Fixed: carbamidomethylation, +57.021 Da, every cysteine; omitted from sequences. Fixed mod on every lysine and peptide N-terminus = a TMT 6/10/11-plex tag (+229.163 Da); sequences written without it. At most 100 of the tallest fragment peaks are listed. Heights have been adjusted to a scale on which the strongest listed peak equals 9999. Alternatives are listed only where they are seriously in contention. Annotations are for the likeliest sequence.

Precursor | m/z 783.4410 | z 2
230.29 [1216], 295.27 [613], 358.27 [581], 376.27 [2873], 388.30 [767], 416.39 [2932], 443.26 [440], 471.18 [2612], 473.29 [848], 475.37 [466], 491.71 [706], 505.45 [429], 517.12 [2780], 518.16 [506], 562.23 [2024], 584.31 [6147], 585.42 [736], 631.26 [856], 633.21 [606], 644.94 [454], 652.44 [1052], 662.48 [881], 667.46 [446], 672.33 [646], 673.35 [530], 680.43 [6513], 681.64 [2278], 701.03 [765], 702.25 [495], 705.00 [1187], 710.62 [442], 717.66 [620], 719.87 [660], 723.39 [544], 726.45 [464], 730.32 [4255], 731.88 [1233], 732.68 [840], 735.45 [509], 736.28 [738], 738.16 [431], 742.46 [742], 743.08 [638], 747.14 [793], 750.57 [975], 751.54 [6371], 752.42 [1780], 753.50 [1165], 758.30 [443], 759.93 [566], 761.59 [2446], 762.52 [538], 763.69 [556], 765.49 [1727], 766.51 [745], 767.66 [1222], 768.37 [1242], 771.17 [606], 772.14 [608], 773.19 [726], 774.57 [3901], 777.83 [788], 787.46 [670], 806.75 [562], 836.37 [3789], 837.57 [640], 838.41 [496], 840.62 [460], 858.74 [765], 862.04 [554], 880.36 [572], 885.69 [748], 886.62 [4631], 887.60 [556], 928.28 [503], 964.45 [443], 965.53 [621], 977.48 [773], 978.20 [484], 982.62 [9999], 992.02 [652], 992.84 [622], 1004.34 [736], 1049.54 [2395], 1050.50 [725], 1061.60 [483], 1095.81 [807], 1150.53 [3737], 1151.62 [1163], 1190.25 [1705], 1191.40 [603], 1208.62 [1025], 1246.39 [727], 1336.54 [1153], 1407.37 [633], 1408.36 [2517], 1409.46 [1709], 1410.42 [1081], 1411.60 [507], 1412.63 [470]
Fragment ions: y1 +K (376.27) | y3 +GE (562.23) | y4 +A (633.21) | y5 +P (730.32) | y6 +G (787.46) | y7 +V (886.62) | y8 +Y (1049.54) | y9 +T (1150.53) | b1 +W (416.39) | b2 +T (517.12) | b3 +Y (680.43) | b5 +VG (836.37) | b7 +PA (1004.34) | b8 +G (1061.60) | y1-H2O (358.27) | b3-H2O (662.48) | a1 (388.30) | a3 (652.44) | p-H2O^2 (774.57) | b2 isotope (518.16) | b5 isotope (837.57) | y7 isotope (887.60) | y8 isotope (1050.50) | y9 isotope (1151.62)
Peptide call: WTYVGPAGEK (almost certain)
Modified residues: only the fixed ones; Elemental formula: C68[13C]8H114N14[15N]2O19; Calculated monoisotopic mass: 1564.8655 Da; Mass error: +1.2 ppm; Share of listed intensity explained: 37%; Neutral mass: 1564.867 Da

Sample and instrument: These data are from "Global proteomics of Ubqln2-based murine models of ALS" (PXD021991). The study covers Homo sapiens and Mus musculus. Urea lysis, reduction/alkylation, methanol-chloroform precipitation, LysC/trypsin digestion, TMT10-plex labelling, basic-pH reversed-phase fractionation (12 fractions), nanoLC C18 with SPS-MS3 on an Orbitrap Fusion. Recorded for this sample: material: hippocampus; tmt channels: Ubqln2 knockout and wild type littermates mixed; method: TMT10-plex SPS-MS3, Orbitrap Fusion; fraction: 2. Proteolytic enzyme: trypsin. Fragmentation method: CID. Expect fragment mass errors of up to 0.5 m/z.